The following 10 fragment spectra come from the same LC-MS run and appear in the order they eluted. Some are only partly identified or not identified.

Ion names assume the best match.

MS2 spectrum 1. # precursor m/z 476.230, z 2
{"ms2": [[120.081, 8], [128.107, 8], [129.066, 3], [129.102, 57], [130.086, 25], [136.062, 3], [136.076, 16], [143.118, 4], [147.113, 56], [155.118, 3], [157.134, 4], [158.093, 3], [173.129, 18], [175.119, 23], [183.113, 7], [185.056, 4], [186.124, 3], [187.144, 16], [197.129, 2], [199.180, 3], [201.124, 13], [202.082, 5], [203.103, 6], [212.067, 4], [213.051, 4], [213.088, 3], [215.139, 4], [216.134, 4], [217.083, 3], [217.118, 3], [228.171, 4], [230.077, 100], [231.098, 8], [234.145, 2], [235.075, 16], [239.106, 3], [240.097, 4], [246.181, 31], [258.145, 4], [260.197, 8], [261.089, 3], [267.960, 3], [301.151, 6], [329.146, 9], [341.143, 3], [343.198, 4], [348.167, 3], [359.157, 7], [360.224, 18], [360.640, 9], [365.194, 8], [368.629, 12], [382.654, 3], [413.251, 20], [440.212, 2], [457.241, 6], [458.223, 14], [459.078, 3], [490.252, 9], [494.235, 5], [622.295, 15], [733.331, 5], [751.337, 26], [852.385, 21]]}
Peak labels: 175.119 is y1; 365.194 is y2; 494.235 is y3; 622.295 is y4; 751.337 is y5; 852.385 is y6; 201.124 is b2; 458.223 is b4; 158.093 is y1-NH3; 348.167 is y2-NH3; 733.331 is y5-H2O; 183.113 is b2-H2O; 440.212 is b4-H2O; 173.129 is a2; 341.143 is int. TEQ-H2O; 359.157 is int. TEQ
Best candidate: VTEQEW[Trp->Kynurenin]R - fairly high, 90%
PTMs: oxidation to kynurenine on W6
Chemical formula: C40H62N12O15
Matched intensity: 25%

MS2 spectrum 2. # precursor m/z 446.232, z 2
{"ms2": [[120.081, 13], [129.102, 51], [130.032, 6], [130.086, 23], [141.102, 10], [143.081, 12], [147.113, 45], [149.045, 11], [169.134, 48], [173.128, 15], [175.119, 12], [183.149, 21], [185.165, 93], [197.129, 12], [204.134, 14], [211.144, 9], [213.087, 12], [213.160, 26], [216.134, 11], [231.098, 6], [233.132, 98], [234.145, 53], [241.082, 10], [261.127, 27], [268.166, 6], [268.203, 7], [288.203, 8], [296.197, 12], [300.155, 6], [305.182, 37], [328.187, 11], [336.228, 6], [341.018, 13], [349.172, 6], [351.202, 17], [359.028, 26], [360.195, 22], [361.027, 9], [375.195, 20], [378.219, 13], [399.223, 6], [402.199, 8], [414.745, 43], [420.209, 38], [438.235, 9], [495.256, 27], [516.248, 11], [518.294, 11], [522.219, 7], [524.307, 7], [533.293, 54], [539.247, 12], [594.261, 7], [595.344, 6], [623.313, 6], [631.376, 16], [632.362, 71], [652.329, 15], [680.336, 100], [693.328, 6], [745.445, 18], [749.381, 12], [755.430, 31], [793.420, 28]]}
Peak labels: 147.113 is y1; 234.145 is y2; 349.172 is y3; 539.247 is y4; 652.329 is y5; 749.381 is y6; 375.195 is y6 2+; 143.081 is b2; 129.102 is y1-H2O; 130.086 is y1-NH3; 216.134 is y2-H2O; 522.219 is y4-NH3; 402.199 is y7-NH3 2+
Best candidate: AAPLW[Trp->Kynurenin]DSK - fairly high, 90%
PTMs: oxidation to kynurenine on W5
Chemical formula: C40H62N10O13
Matched intensity: 20%

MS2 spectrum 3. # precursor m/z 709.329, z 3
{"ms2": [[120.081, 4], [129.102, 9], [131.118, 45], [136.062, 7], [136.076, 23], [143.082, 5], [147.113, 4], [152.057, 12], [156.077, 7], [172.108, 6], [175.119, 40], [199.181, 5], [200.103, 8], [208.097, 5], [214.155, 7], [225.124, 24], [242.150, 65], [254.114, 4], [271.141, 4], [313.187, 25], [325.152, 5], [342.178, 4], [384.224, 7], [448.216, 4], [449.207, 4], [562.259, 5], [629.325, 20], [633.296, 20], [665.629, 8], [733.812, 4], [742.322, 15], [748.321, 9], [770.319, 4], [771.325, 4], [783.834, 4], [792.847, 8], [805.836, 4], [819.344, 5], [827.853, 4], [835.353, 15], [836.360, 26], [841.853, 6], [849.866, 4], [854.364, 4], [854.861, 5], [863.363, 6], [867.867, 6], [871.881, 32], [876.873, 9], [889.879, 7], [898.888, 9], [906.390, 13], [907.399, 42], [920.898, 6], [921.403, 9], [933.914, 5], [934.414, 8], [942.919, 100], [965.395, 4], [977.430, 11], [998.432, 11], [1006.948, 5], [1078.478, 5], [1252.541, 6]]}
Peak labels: no assignments
Best candidate: unidentified

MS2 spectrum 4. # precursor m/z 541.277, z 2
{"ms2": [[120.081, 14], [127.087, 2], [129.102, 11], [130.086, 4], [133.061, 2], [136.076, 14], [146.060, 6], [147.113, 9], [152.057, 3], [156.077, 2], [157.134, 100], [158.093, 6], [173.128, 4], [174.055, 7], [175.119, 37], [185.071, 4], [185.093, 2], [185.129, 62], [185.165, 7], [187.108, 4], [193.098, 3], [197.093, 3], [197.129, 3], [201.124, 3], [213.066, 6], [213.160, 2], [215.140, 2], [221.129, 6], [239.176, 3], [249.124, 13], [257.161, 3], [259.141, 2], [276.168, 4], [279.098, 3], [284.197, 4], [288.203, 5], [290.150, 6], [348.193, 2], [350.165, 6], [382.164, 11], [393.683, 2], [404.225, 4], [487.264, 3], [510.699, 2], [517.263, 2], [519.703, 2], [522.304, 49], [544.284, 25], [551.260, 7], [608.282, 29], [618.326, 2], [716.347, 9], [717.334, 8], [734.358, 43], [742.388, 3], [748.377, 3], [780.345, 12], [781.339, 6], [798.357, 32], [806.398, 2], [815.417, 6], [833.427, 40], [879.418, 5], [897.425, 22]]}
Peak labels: 175.119 is y1; 276.168 is y2; 404.225 is y3; 551.260 is y4; 608.282 is y5; 798.357 is y6; 897.425 is y7; 185.129 is b2; 284.197 is b3; 158.093 is y1-NH3; 259.141 is y2-NH3; 487.264 is y4-CH4SO; 544.284 is y5-CH4SO; 734.358 is y6-CH4SO; 780.345 is y6-H2O; 833.427 is y7-CH4SO; 879.418 is y7-H2O; 742.388 is b7-CH4SO; 157.134 is a2; 185.165 is int. IV-CO; 213.160 is int. IV; 290.150 is int. VW[Trp->Kynurenin]
Best candidate: AIVW[Trp->Kynurenin]GM[Oxidation]QTR - fairly high, 90%
PTMs: oxidation to kynurenine on W4 and oxidation on M6
Chemical formula: C46H76N14O14S
Matched intensity: 64%

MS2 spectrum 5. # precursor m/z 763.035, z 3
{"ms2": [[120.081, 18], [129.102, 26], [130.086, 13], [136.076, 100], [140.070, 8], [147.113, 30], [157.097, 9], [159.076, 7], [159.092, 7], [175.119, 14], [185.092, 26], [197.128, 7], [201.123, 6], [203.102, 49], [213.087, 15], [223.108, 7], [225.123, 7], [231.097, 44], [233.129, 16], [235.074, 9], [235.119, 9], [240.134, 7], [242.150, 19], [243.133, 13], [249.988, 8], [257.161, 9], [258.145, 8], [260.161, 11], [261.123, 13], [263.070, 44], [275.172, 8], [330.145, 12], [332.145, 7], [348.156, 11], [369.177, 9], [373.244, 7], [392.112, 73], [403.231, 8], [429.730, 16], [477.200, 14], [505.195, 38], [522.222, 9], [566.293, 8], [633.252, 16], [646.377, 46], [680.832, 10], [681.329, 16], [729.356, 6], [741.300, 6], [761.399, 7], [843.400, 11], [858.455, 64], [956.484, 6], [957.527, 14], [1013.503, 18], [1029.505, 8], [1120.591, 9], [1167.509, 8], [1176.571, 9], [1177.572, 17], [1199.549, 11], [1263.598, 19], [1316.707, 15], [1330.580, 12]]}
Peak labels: 147.113 is y1; 646.377 is y6; 761.399 is y7; 858.455 is y8; 429.730 is y8 2+; 957.527 is y9; 1120.591 is y10; 1316.707 is y12; 729.356 is y20 3+; 231.097 is b2; 332.145 is b3; 1167.509 is b11; 1330.580 is b12; 129.102 is y1-H2O; 130.086 is y1-NH3; 213.087 is b2-H2O; 203.102 is a2; 157.097 is int. SP-CO; 159.076 is int. SA; 185.092 is int. SP; 197.128 is int. PV; 235.119 is int. PH; 136.076 is imm Y
Best candidate: TETSASPHC[Carbamidomethyl]PVYVPDPTSTIK - fairly high, 90%
PTMs: carbamidomethylation on C9
Chemical formula: C99H155N25O35S
Matched intensity: 49%

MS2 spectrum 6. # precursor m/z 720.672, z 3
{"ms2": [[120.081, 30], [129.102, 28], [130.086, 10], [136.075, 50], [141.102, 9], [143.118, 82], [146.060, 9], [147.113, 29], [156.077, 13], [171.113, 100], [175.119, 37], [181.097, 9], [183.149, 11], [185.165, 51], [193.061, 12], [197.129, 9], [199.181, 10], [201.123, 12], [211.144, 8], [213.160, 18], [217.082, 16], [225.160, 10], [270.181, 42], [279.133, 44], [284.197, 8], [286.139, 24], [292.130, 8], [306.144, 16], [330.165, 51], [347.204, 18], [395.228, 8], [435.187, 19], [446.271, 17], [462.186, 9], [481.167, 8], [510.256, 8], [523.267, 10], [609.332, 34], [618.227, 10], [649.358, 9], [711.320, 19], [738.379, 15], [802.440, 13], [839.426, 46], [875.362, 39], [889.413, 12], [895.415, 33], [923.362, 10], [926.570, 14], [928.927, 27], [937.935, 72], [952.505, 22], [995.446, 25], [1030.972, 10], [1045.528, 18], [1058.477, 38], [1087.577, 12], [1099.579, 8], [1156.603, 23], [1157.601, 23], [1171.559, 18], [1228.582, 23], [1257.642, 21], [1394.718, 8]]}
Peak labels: 175.119 is y1; 347.204 is y3; 446.271 is y4; 609.332 is y5; 738.379 is y6; 839.426 is y7; 952.505 is y8; 1099.579 is y9; 1156.603 is y10; 1257.642 is y11; 1394.718 is y12; 889.413 is y15 2+; 937.935 is y16 2+; 995.446 is y17 2+; 1030.972 is y18 2+; 171.113 is b2; 286.139 is b3; 928.927 is y16-H2O 2+; 143.118 is a2; 306.144 is int. TGF; 481.167 is int. DPDH[Oxidation]; 618.227 is int. PDH[Oxidation]DH; 120.081 is imm F; 136.075 is imm Y; 1157.601 is y10 M+1
Best candidate: VADPDH[Oxidation]DHTGFLTEYVATR - low, 40%; alternatively VADPDHDH[Oxidation]TGFLTEYVATR - very low, 30%
The site of the modification is ambiguous.

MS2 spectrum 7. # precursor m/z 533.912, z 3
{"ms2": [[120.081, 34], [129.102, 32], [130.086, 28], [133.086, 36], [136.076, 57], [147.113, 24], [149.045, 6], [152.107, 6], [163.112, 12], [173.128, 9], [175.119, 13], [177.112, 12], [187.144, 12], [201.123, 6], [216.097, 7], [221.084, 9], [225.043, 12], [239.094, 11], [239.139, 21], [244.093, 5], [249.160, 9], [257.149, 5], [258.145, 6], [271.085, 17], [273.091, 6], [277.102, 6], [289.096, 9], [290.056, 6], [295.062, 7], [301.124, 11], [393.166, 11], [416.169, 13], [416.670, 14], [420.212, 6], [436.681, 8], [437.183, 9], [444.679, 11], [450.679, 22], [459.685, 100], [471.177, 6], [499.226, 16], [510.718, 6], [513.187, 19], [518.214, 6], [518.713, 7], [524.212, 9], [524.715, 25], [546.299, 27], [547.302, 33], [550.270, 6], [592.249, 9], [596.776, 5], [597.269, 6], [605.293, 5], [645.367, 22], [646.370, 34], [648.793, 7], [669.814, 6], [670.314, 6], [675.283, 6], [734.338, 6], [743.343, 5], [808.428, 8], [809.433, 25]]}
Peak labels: 147.113 is y1; 550.270 is y9 2+; 743.343 is y12 2+; 244.093 is b2; 129.102 is y1-H2O; 130.086 is y1-NH3; 258.145 is y2-H2O; 605.293 is y10-H2O 2+; 669.814 is y11-H2O 2+; 670.314 is y11-NH3 2+; 734.338 is y12-H2O 2+; 216.097 is a2; 136.076 is imm Y
Best candidate: NEEQGIPLEYLEK, carrying a calcium ion in place of two protons (+37.947 Da) at an undetermined site - low, 40%

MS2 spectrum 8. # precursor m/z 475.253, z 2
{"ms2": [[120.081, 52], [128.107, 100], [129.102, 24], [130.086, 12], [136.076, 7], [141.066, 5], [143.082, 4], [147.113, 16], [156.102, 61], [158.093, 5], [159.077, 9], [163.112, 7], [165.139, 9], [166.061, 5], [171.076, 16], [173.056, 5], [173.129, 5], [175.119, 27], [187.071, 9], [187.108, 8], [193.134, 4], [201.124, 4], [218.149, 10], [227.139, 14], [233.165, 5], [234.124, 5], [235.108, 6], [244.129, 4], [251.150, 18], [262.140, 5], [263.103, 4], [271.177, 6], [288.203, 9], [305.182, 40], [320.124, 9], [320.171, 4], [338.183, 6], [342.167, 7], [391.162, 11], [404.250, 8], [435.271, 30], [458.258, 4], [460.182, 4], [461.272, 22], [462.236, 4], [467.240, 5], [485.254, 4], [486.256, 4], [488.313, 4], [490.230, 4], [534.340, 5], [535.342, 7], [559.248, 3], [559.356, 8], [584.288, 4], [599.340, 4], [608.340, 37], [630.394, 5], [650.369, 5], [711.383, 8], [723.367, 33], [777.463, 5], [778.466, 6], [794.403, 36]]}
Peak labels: 147.113 is y1; 218.149 is y2; 305.182 is y3; 404.250 is y4; 461.272 is y5; 608.340 is y6; 723.367 is y7; 794.403 is y8; 156.102 is b1; 227.139 is b2; 342.167 is b3; 129.102 is y1-H2O; 130.086 is y1-NH3; 201.124 is y2-NH3; 128.107 is a1; 141.066 is int. SA-H2O; 159.077 is int. SA; 187.071 is int. AD; 187.108 is int. VS; 235.108 is int. DF-CO; 244.129 is int. GVS; 263.103 is int. DF; 320.124 is int. DFG; 391.162 is int. ADFG; 120.081 is imm F
Best candidate: [Acetyl]-LADFGVSAK - fairly high, 90%
PTMs: acetylation on the N-terminus
Chemical formula: C43H68N10O14
Matched intensity: 66%

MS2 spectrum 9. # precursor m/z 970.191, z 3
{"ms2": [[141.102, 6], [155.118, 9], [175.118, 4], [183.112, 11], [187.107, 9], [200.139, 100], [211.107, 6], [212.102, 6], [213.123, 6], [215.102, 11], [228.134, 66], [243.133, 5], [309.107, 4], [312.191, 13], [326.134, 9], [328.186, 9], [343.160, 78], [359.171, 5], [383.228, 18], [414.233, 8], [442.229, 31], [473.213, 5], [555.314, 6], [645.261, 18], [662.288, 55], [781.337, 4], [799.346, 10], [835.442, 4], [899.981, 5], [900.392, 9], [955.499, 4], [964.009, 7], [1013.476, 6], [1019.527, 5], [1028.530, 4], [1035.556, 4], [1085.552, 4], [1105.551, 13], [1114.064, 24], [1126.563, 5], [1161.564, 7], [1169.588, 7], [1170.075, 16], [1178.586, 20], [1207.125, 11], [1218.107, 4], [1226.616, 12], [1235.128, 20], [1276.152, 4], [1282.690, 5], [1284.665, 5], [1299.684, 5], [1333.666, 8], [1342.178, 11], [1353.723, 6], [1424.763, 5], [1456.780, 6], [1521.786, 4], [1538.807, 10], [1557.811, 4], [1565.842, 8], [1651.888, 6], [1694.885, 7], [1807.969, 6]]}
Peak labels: 175.118 is y1; 835.442 is y7; 1035.556 is y9; 1207.125 is y22 2+; 213.123 is b2; 312.191 is b3; 383.228 is b4
Best candidate: [Acetyl]-VAVAIPNRPPDAVLTDTTSLNQAALYR - very low, 35%

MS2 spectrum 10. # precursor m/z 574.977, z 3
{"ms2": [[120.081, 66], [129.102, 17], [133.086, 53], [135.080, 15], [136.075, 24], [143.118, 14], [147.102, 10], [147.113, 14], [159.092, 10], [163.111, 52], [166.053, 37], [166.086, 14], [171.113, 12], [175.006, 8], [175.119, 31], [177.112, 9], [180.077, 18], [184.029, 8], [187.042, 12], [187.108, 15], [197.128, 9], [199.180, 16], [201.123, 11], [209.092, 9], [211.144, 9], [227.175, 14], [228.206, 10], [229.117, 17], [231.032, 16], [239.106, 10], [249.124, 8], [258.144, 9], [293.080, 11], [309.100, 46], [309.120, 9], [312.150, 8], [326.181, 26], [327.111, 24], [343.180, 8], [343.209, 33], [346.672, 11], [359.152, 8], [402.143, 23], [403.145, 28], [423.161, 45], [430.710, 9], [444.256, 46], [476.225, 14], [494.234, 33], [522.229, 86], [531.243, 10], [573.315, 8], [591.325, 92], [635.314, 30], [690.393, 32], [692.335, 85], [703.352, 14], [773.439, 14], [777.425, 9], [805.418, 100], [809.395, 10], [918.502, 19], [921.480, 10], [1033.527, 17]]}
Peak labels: 175.119 is y1; 343.209 is y3; 444.256 is y4; 591.325 is y5; 690.393 is y6; 180.077 is b1; 309.120 is b2; 423.161 is b3; 522.229 is b4; 635.314 is b5; 692.335 is b6; 346.672 is b6 2+; 805.418 is b7; 918.502 is b8; 1033.527 is b9; 326.181 is y3-NH3; 573.315 is y5-H2O; 494.234 is a4; 777.425 is a7; 143.118 is int. IG-CO; 171.113 is int. IG; 199.180 is int. LL-CO; 201.123 is int. LD-CO; 227.175 is int. LL; 229.117 is int. LD; 249.124 is int. FT; 120.081 is imm F
Best candidate: [Acetyl]-HENVIGLLDVFTPAR - fairly high, 90%
PTMs: acetylation on the N-terminus
Chemical formula: C78H123N21O23
Matched intensity: 59%

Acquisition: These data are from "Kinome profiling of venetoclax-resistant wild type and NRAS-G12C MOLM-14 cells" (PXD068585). Taxonomy: Homo sapiens. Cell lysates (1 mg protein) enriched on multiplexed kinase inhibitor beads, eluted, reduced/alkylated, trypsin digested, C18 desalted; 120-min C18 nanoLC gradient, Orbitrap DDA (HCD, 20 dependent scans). Conditions of this sample: strain: MOLM-14; material: cells; genotype: NRAS G12C; extract: multiplexed kinase inhibitor bead enrichment. The proteins had been digested by trypsin. Mass spectrometer Q Exactive HF, fragmentation HCD.